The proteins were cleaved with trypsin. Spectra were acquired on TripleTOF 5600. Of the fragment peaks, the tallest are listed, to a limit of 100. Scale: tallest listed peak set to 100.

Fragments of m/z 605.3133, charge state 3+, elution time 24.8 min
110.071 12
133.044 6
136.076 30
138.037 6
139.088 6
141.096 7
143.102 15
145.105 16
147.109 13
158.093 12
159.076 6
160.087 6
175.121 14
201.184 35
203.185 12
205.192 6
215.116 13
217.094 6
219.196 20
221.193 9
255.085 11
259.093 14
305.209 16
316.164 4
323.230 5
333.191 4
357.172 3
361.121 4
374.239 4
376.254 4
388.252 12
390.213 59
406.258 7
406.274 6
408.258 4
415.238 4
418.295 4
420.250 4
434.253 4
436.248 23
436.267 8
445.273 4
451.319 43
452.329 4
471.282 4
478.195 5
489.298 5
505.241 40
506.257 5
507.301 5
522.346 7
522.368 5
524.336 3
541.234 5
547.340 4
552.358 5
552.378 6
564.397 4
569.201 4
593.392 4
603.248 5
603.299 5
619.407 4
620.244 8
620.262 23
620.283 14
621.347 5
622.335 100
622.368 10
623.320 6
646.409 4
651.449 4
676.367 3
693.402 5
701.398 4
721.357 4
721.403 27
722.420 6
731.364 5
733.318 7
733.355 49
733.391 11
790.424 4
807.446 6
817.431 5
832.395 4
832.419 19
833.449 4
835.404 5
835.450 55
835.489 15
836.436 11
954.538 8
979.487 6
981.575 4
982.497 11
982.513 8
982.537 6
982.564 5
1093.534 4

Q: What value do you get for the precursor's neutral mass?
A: 1812.918 Da; that is (m/z − 1.00728) times 3.

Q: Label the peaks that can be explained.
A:
y1: 175.121
y3: 333.191
y4: 390.213
y5: 505.241
y6: 620.262
y7: 733.355
y8: 832.419
y9: 979.487
y10: 1093.534
b1: 406.258
b2: 507.301
b3: 622.335
b4: 721.403
b5: 835.450
b6: 982.513
y1-NH3: 158.093
y2-NH3: 215.116
y3-NH3: 316.164
y6-NH3: 603.248
b2-H2O: 489.298
b5-H2O: 817.431
internal GT: 159.076

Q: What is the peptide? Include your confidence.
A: [iTRAQ8plex]-TTDVNFVLDDGTGR, probability 0.99

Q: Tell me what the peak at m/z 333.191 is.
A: m/z 333.191 is identified as y3, representing the last 3 residues (TGR), charge 1+.

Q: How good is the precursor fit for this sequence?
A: The error is +1.1 ppm, given a calculated m/z of 605.3126.